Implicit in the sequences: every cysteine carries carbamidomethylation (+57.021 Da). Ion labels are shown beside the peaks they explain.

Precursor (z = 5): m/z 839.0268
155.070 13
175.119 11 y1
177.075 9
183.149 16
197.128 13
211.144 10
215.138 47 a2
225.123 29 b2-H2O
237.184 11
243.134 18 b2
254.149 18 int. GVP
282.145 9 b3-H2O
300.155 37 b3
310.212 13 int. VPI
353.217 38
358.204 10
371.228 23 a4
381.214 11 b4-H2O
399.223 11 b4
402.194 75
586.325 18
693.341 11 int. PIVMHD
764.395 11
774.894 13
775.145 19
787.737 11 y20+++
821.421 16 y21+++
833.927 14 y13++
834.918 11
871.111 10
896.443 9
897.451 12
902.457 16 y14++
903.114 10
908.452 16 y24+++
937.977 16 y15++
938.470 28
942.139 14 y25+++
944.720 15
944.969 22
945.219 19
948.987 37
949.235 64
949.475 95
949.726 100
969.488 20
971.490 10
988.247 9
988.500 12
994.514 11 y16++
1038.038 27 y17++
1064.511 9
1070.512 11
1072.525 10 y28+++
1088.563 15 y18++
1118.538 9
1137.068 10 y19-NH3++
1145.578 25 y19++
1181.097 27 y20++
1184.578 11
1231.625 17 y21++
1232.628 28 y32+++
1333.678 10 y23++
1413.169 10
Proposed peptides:
1) ELGVPIVMHDYLTGGFTANTSLAHYCRDNGLLLHIHR 99%
Chemical formula: C186H288N54O53S2
Share of listed intensity explained: 40%
Backbone bonds with an ion: 18 of 36
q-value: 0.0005
From protein: Ribulose bisphosphate carboxylase large chain (rbcL, Q3C1J4)
Protein positions: 259-295
Residues the ladder does not order: E1-L2, I6-H9, D10-L12, G15-F16, Y25-H36

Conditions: Sample source (organism): Nicotiana benthamiana. Experimental condition: material: leaf; treatment: vehicle (DMSO). Protein cleavage by trypsin. Fragmentation: HCD; instrument: Q Exactive.